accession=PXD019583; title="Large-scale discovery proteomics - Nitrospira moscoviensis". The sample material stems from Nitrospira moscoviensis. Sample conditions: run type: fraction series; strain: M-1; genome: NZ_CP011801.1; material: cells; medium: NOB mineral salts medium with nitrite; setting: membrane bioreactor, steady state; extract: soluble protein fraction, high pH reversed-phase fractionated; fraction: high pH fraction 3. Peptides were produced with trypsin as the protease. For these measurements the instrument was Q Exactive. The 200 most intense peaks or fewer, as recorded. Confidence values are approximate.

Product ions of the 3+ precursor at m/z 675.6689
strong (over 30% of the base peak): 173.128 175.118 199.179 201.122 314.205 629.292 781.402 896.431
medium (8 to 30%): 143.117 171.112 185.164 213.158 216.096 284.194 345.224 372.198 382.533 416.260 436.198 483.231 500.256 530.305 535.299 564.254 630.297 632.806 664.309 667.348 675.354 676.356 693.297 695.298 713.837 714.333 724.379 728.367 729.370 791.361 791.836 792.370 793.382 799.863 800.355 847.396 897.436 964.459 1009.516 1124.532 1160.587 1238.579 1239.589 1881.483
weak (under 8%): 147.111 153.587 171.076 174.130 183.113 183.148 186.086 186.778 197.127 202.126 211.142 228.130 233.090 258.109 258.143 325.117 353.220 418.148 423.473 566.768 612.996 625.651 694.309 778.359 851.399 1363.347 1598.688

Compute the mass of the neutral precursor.
A neutral mass of 2023.985 Da follows from (m/z − 1.00728) × 3.

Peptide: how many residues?
Its length is 20 residues.

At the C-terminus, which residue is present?
R, arginine.

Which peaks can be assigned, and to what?
y1 +R 175.118
y3 +GI 345.224
y4 +A 416.260
y5 +N 530.305
y6 +H 667.348
y7 +G 724.379
y8 +G 781.402
y9 +N[+0.9840] 896.431
y10 +I 1009.516
y11 +D 1124.532
y12 +N 1238.579
y14^2+ +ST 713.837
y16 +GD 1598.688
y16^2+ 799.863
b2 +TV 201.122
b3 +L 314.205
y16-17^2+ 791.361
y17-18^2+ 847.396
b2-18 183.113
a2 173.128
internal IG-28 143.117
internal IG 171.112
internal VL-28 185.164
internal NA 186.086
internal VL 213.158
internal TN 216.096
internal LIG 284.194
a2 isotope 174.130
b2 isotope 202.126
y9 isotope 897.436
y12 isotope 1239.589

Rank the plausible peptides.
TVLIGDSTNDIN[+0.9840]GGHNAGIR
Match confidence: firm, 99%

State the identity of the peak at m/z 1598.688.
Peak m/z 1598.688 -> y16: the last 16 residues (GDSTNDINGGHNAGIR), charge 1+.

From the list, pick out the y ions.
y1, y3, y4, y5, y6, y7, y8, y9, y10, y11, y12, y14 and y16.

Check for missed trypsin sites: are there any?
Zero missed sites.